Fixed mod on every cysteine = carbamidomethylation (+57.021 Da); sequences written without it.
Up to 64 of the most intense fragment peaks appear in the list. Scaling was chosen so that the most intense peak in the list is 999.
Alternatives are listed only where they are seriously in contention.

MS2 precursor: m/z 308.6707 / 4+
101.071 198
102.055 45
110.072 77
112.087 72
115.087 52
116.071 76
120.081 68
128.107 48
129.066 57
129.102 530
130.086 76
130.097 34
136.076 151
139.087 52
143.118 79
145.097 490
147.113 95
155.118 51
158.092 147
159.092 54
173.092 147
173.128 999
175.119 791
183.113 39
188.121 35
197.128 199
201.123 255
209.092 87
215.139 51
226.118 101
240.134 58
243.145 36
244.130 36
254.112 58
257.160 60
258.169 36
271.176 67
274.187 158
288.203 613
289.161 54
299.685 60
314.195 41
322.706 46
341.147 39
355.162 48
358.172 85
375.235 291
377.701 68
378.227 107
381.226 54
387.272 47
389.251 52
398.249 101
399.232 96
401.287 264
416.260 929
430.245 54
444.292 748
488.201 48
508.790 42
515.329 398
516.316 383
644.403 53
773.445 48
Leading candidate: TNKDEKDILR [near certain]
Mods: none
Elemental formula: C51H90N16O19
Monoisotopic mass: 1230.6568 Da
Intensity explained: 27%
Cleavages seen: 7 of 9
Protein: 28S rRNA (cytosine(4447)-C(5))-methyltransferase (NOP2, P46087)
Location: 477-486
Precursor neutral mass: 1230.654 Da
Residues whose order the peaks leave open: T1-N2, K3-D4
Interpreted peaks: 175.119 (y_1+); 288.203 (y_2+); 401.287 (y_3+); 516.316 (y_4+); 644.403 (y_5+); 322.706 (y_5++); 773.445 (y_6+); 508.790 (y_8++); 158.092 (y_1-NH3+); 271.176 (y_2-NH3+); 314.195 (y_5-NH3++); 378.227 (y_6-H2O++); 358.172 (int. NKD); 488.201 (int. DEKD); 102.055 (imm E); 112.087 (imm R-NH3)

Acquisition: Organism(s): Homo sapiens. Recorded for this sample: material: cell line; strain: PEO1. Peptides were produced with trypsin as the protease. Fragmentation | HCD.